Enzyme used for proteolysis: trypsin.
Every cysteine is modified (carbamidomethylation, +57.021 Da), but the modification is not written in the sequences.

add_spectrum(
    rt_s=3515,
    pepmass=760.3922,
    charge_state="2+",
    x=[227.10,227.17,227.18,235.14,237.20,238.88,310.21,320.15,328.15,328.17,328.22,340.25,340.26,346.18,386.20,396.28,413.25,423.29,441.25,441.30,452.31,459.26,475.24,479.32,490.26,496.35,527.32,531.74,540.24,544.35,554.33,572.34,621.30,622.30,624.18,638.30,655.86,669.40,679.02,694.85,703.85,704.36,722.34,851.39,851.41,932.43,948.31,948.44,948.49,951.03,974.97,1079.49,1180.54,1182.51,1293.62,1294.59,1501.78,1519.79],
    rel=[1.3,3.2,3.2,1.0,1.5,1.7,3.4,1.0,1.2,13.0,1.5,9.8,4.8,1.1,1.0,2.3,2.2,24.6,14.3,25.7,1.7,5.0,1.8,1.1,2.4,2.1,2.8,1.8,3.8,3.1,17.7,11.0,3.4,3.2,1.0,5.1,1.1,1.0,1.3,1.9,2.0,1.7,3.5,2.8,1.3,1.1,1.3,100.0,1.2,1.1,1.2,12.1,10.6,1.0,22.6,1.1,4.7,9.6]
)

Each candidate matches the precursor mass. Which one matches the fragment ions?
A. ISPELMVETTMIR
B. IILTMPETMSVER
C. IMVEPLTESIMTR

B - IILTMPETMSVER.

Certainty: 0.99
Labelled peaks: b2+ = 227.18, internal PET = 328.15, internal ILT = 328.22, b3+ = 340.26, y3-NH3+ = 386.20, b4-H2O+ = 423.29, b4+ = 441.30, internal ILTM = 459.26, y4+ = 490.26, y9-NH3++ = 531.74, y9++ = 540.24, a5+ = 544.35, b5-H2O+ = 554.33, b5+ = 572.34, y5+ = 621.30, y11-H2O++ = 638.30, b6+ = 669.40, y12-H2O++ = 694.85, y12++ = 703.85, y6+ = 722.34, y7+ = 851.39, y8+ = 948.44, y9+ = 1079.49, y10+ = 1180.54, y11+ = 1293.62, prec+ = 1519.79